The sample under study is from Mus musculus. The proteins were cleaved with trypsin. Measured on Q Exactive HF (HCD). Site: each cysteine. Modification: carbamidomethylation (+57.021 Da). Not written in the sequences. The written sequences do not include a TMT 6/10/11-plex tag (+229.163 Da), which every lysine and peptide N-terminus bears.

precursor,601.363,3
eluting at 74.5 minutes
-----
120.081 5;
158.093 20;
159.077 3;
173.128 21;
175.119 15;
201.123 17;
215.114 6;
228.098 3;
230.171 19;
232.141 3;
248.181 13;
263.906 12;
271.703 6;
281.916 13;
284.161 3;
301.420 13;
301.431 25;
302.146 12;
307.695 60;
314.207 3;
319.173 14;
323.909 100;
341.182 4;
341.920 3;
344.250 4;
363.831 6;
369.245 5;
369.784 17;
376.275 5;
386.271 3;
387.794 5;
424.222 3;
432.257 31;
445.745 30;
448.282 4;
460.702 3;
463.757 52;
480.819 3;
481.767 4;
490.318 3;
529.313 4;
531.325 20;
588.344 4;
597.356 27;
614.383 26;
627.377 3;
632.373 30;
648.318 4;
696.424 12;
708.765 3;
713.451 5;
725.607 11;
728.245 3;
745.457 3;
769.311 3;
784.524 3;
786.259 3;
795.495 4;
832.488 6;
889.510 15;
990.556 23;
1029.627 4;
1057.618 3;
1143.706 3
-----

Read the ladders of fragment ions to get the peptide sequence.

A precursor at m/z 601.363 with charge 3+ means a neutral mass of 1801.067 Da.

The y ladder begins at 19.018 (water plus a proton) and is read from the C-terminus:
y1 175.119: +156.101 = R
y2 232.141: +57.022 = G
y3 319.173: +87.032 = S
y4 432.257: +113.084 = L/I
y5 531.325: +99.068 = V
y6 632.373: +101.048 = T
y7 745.457: +113.084 = L/I
y8 832.488: +87.031 = S
y9 889.510: +57.022 = G
y10 990.556: +101.046 = T
What remains between the final y ion and the whole peptide (MH+)? 811.52 = an open gap

b series read N-terminus first; origin at a proton (1.007):
b1 386.271: +385.264 = R with the terminal +229.16
b3 614.383: +228.112 = possibly D + L/I, or E + V, or M + P
b4 713.451: +99.068 = V
b(n) 1057.618: +344.167 = an open gap

Across the two ladders, b 713.451 to the complement of y 990.556: 99.07 = V

These singly charged ions give only part of the sequence: R{228.112}VVTGSLTVLSGR. L stands for leucine or isoleucine, which have the same mass.

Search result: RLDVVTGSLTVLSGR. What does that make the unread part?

The gap of 228.112 is LD, calculated 228.111.
Peptide mass: 1801.062 Da (calculated).

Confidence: confident, 99%
Annotated peaks: y(1)-NH3 (158.09) | int(TG) (159.08) | int(VT-CO) (173.13) | y(1) (175.12) | int(VT) (201.12) | y(2)-NH3 (215.11) | intact tag (230.17) | y(2) (232.14) | y(3)-NH3 (302.15) | b(3)(2+) (307.70) | int(LTV) (314.21) | y(3) (319.17) | b(1) (386.27) | y(4) (432.26) | b(6)-H2O(2+) (448.28) | b(8)(2+) (529.31) | y(5) (531.33) | b(3)-NH3 (597.36) | b(3) (614.38) | b(10)-H2O(2+) (627.38) | y(6) (632.37) | b(4)-NH3 (696.42) | b(4) (713.45) | y(7) (745.46) | b(5)-NH3 (795.50) | y(8) (832.49) | y(9) (889.51) | y(10) (990.56) | a(8) (1029.63) | b(8) (1057.62)